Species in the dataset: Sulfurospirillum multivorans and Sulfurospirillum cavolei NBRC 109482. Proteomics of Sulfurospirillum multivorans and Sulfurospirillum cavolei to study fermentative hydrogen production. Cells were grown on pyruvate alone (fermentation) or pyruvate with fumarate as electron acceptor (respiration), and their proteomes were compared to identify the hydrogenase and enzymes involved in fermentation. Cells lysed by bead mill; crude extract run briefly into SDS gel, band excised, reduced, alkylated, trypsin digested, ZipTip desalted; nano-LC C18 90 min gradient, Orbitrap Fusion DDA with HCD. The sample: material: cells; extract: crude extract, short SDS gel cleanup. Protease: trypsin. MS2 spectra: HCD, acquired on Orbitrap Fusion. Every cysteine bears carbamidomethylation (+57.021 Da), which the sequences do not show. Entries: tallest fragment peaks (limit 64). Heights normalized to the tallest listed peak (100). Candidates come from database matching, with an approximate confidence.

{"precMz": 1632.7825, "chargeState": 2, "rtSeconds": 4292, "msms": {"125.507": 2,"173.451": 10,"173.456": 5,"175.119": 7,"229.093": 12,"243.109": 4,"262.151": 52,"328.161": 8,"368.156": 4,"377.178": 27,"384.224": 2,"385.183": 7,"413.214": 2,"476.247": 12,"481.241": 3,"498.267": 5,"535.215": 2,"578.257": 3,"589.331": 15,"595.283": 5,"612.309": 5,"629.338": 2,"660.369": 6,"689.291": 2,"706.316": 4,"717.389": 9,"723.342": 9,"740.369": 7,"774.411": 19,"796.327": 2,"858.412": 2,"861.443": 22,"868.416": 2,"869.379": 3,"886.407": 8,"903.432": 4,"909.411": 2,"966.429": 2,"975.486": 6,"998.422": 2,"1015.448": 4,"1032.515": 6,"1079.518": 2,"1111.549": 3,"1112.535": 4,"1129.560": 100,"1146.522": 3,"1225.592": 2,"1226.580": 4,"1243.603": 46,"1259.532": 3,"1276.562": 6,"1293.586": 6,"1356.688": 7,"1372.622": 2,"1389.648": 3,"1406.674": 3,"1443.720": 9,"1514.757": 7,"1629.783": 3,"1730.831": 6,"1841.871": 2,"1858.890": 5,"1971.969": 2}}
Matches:
1) NNVGLNQYENFIQTDASINPGNSGGALVDSR (0.99)
Bonds covered: 28 of 30
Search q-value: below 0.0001
From protein: Periplasmic serine endoprotease (SMUL_1965, A0AA86ALV4)
Taxon: Sulfurospirillum multivorans
Measured neutral mass: 3263.550 Da
Residues whose order the peaks leave open: E9-N10
Identified fragments:
y12	1129.56
y2	262.15
y13	1243.60
y3	377.18
y9	861.44
y8	774.41
y5	589.33
y4	476.25
b2	229.09
y7	717.39
b7-17	723.34
y15	1443.72
b8-17	886.41
b3	328.16
b7	740.37
y1	175.12
y16	1514.76
y14	1356.69
b4	385.18
y11	1032.52
y10	975.49
y18	1730.83
b11	1293.59
b11-17	1276.56
y6	660.37
b5	498.27
b6-17	595.28
b6	612.31
y19	1858.89
b8	903.43
y13-17	1226.58
b4-17	368.16
int. NQ	243.11
b9-17	1015.45
y12-17	1112.54
b5-17	481.24
y17	1629.78
b12	1406.67
b10	1146.52
b12-17	1389.65
y12-18	1111.55
int. GLNQ	413.21
y19-17	1841.87
int. NQYE	535.22
int. NVGL	384.22
y20	1971.97
y13-18	1225.59